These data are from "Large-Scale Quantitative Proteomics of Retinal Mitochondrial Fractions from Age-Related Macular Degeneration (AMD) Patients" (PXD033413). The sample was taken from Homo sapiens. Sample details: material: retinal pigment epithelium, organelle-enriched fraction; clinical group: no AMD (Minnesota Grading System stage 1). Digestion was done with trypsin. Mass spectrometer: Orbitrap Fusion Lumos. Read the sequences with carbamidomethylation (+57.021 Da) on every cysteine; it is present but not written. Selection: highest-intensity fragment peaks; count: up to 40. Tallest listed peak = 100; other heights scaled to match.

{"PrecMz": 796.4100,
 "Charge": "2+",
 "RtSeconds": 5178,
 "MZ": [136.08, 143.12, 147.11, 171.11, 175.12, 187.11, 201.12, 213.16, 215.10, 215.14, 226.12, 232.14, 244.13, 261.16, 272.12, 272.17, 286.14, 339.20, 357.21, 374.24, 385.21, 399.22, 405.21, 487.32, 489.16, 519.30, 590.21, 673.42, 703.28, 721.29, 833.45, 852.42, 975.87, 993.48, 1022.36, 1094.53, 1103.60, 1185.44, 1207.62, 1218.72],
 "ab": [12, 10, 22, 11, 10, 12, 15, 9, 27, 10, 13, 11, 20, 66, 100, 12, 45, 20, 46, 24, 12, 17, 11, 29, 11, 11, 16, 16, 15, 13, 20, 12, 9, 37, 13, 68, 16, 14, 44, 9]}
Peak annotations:
m/z 147.11: y_1 +K
m/z 261.16: y_2 +N
m/z 374.24: y_3 +I
m/z 487.32: y_4 +L
m/z 673.42: y_6 +SV
m/z 833.45: y_7 +C
m/z 993.48: y_8 +C
m/z 1094.53: y_9 +T
m/z 1207.62: y_10 +L
m/z 215.10: b_2 +VD
m/z 272.12: b_3 +G
m/z 385.21: b_4 +L
m/z 357.21: y_3-NH3
m/z 187.11: a_2
m/z 244.13: a_3
m/z 143.12: GL-CO internal
m/z 171.11: GL internal
m/z 213.16: VL internal
m/z 215.14: LT internal
m/z 286.14: DGL internal
m/z 399.22: DGLL internal
Peptide call: VDGLLTCCSVLINK [confident, 99%]
PTMs: only the fixed ones; Monoisotopic mass: 1590.8110 Da; Error: -3.5 ppm; Explained intensity: 73%; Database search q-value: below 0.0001; Protein: N(G),N(G)-dimethylarginine dimethylaminohydrolase 1 (DDAH1, O94760); Organism: Homo sapiens; Neutral mass: 1590.805 Da; Order taken from the database: V1-D2, S9-V10